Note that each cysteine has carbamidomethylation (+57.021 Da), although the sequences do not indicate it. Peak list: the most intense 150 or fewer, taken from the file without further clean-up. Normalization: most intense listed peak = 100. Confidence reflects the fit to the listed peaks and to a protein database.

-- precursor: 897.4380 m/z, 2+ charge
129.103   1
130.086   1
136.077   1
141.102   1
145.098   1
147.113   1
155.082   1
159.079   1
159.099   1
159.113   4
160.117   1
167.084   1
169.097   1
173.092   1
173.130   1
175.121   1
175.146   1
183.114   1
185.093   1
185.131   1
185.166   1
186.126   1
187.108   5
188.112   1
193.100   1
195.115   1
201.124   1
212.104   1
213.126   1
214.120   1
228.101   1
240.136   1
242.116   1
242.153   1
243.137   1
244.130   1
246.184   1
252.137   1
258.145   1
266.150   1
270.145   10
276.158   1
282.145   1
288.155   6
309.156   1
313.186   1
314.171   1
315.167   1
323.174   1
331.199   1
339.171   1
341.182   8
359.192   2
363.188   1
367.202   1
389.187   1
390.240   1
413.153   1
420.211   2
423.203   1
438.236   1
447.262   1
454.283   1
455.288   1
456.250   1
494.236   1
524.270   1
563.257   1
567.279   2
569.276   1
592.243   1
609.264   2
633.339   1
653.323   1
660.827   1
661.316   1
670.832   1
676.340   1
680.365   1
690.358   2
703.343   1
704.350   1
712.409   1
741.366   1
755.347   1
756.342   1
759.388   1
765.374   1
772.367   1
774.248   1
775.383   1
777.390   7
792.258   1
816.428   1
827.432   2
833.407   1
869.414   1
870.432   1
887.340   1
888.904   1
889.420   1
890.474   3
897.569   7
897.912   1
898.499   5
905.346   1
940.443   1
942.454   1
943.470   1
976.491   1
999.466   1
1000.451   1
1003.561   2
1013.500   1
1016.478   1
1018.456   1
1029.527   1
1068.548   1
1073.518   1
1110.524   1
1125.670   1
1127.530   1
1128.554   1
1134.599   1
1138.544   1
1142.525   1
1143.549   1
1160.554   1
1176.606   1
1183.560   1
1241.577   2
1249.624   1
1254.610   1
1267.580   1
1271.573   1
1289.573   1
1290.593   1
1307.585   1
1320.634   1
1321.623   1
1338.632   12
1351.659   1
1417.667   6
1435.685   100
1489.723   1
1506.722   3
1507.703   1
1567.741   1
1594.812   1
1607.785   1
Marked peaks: 147.113 (y1 +K) | 276.158 (y2 +E) | 363.188 (y3 +S) | 420.211 (y4 +G) | 567.279 (y5 +F) | 680.365 (y6 +L) | 827.432 (y7 +F) | 942.454 (y8 +D) | 1013.500 (y9 +A) | 1127.530 (y10 +N) | 1241.577 (y11 +N) | 1338.632 (y12 +P) | 1435.685 (y13 +P) | 1506.722 (y14 +A) | 187.108 (b2 +SV) | 288.155 (b3 +T) | 359.192 (b4 +A) | 456.250 (b5 +P) | 129.103 (y1-H2O) | 130.086 (y1-NH3) | 258.145 (y2-H2O) | 1417.667 (y13-H2O) | 169.097 (b2-H2O) | 270.145 (b3-H2O) | 341.182 (b4-H2O) | 438.236 (b5-H2O) | 159.113 (a2) | 331.199 (a4) | 145.098 (TA-CO internal) | 155.082 (TA-H2O internal) | 173.092 (TA internal) | 173.130 (VT-CO internal) | 183.114 (VT-H2O internal) | 195.115 (PP internal) | 201.124 (VT internal) | 212.104 (PN internal) | 266.150 (APP internal) | 309.156 (PPN internal) | 494.236 (PPNNA internal) | 609.264 (PPNNAD internal) | 160.117 (a2 isotope) | 188.112 (b2 isotope)
Candidate sequences:
#1 SVTAPPNNADFLFGSEK | very high
Elemental formula: C80H120N20O27
Mass error: -1.0 ppm
Bonds covered: 15 of 16
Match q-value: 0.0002
Order taken from the database: S1-V2

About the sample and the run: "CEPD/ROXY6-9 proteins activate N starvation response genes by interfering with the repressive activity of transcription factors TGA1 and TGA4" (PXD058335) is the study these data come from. Species of origin: Arabidopsis thaliana. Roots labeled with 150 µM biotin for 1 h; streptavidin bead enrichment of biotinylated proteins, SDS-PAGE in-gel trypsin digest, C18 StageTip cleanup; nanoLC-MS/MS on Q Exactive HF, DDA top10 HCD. Sample conditions: strain: Col-0; material: root; treatment: biotin 150 µM, 1 h; extract: streptavidin pull-down of biotinylated proteins. Proteins were proteolysed with trypsin. Spectra from Q Exactive HF. Fragment m/z values are singly charged equivalents where a charge could be assigned, and as recorded otherwise.